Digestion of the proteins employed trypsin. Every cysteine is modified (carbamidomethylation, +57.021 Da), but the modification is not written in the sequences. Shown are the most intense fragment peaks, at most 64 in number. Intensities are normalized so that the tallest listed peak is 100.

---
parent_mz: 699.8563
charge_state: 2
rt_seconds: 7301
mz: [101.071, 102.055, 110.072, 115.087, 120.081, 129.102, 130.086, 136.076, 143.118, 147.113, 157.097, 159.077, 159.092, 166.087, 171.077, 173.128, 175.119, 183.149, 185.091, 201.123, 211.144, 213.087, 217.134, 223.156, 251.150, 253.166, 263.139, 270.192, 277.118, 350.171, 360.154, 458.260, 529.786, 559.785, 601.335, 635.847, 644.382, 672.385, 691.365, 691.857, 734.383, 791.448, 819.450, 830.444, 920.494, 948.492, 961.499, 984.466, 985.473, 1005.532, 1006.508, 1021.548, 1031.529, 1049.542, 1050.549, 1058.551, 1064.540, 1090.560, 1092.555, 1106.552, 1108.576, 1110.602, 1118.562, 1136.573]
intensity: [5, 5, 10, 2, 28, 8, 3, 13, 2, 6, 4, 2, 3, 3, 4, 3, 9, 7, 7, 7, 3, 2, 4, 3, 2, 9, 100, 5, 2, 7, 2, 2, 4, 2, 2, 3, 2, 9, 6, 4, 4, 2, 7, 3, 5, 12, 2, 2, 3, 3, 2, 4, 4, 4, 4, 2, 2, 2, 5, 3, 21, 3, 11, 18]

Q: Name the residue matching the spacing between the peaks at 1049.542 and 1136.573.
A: The gap is 87.031, which matches serine (S), residue mass 87.032.

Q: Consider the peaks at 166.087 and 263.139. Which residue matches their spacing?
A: Gap of 97.052 observed, consistent with residue mass 97.053 for proline (P).

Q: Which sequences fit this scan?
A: LRPFSAFETSPF
Confidence in the match: secure

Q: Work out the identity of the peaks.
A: {"263.139": "y2", "120.081": "imm F", "1108.576": "a10", "1136.573": "b10", "948.492": "b8", "1118.562": "b10-H2O", "253.166": "b2-NH3", "672.385": "b6", "819.450": "b7", "350.171": "y3", "185.091": "int SP", "270.192": "b2", "102.055": "imm E", "920.494": "a8", "1031.529": "b9-H2O", "1021.548": "a9", "1050.549": "b9 iso1", "1049.542": "b9", "157.097": "int SP-CO", "166.087": "y1", "277.118": "int FE", "159.077": "int SA", "559.785": "b10-H2O 2+"}

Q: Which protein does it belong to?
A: Transmembrane protein 236 (Tmem236, A2ARJ3), residues 333 to 344.

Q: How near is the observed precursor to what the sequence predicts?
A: The calculated m/z is 699.8563, so the error is +0.1 ppm.